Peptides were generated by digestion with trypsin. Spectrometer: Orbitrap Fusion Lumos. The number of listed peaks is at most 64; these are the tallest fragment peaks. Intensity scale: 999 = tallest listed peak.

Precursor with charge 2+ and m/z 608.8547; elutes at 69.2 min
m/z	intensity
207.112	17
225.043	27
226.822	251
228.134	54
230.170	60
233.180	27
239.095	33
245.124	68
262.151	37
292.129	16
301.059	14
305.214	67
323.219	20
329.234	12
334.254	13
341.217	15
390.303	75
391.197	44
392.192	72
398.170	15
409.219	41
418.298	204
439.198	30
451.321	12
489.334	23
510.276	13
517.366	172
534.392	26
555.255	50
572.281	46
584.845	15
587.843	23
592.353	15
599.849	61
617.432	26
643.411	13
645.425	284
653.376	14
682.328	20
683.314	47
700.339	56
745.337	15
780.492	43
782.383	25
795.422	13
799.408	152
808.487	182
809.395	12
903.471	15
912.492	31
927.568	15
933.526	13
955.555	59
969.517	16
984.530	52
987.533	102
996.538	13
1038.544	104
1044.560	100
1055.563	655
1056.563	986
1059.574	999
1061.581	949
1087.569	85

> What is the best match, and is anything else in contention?
[+304.2071]-IVQYFSR
Posterior probability: 90%
Lower-ranked matches: [+304.2071]-LVQYFSR (5%)

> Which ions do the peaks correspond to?
y2-NH3 245.12 | y2 262.15 | cleaved tag 305.21 | a1 390.30 | internal VQY 391.20 | y3-NH3 392.19 | internal YFS 398.17 | y3 409.22 | b1 418.30 | internal QYF 439.20 | b2 517.37 | y4-NH3 555.26 | y4 572.28 | precursor-H2O++ 599.85 | a3 617.43 | b3 645.43 | y5-H2O 682.33 | y5-NH3 683.31 | y5 700.34 | a4 780.49 | y6-NH3 782.38 | y6 799.41 | b4 808.49 | b5 955.56